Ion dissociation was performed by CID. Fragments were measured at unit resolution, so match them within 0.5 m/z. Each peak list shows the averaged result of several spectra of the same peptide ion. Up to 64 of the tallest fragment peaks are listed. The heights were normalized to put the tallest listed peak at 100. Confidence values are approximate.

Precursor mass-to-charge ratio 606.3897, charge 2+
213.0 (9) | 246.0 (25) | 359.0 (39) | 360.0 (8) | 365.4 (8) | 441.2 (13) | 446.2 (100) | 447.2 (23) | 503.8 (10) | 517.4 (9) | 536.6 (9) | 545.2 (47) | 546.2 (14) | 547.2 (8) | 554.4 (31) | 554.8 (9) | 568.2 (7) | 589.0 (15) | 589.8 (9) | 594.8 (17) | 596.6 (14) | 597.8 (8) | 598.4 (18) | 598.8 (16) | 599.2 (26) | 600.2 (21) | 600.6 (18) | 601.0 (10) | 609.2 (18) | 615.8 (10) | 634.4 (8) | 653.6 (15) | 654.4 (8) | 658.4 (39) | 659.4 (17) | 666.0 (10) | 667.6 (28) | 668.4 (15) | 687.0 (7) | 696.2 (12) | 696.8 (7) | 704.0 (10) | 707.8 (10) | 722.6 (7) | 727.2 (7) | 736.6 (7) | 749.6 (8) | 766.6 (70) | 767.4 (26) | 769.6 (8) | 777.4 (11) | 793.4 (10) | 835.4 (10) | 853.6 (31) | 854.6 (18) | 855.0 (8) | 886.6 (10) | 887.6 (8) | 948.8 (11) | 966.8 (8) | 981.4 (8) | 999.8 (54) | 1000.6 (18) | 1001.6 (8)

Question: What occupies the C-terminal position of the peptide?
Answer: R, arginine.

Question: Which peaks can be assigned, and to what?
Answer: 246.0 -> y2 +AR | 359.0 -> y3 +I | 446.2 -> y4 +S | 545.2 -> y5 +V | 658.4 -> y6 +L | 886.6 -> y8 +DL | 999.8 -> y9 +L | 213.0 -> b2 +LV | 441.2 -> b4 +LD | 554.4 -> b5 +L | 667.6 -> b6 +L | 766.6 -> b7 +V | 853.6 -> b8 +S | 966.8 -> b9 +I | 360.0 -> y3 isotope | 447.2 -> y4 isotope | 546.2 -> y5 isotope | 659.4 -> y6 isotope | 668.4 -> b6 isotope | 767.4 -> b7 isotope | 854.6 -> b8 isotope

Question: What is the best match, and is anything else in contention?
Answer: LVLDLLVSIAR [0.99]

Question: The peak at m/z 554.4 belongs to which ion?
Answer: Peak at m/z 554.4, assigned b5: the first 5 residues (LVLDL), charge 1+.

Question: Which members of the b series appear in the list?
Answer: b2, b4, b5, b6, b7, b8 and b9.

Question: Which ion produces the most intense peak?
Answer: Peak at m/z 446.2, assigned y4: the last 4 residues (SIAR), charge 1+.